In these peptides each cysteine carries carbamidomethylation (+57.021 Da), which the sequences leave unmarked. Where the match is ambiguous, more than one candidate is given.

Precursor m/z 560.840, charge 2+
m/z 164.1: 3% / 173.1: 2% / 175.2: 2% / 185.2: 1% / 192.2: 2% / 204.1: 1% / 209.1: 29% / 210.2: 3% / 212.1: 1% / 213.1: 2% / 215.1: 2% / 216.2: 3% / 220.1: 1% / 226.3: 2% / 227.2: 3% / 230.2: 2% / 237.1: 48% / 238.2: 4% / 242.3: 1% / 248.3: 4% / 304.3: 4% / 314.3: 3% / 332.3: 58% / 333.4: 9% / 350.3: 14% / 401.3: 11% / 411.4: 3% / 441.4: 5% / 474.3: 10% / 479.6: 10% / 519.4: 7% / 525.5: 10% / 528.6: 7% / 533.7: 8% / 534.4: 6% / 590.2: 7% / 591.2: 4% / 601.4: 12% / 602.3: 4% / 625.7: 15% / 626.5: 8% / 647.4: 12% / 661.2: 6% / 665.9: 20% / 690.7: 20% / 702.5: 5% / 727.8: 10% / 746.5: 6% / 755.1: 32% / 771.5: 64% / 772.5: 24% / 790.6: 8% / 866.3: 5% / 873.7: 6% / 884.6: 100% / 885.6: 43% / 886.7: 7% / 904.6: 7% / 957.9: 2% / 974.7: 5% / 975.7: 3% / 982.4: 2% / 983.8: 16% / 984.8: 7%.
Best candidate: unassigned

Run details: Proteins were subjected to digestion with trypsin. Acquired on LTQ Orbitrap Velos. Fragments were measured at unit resolution, so match them within 0.5 m/z.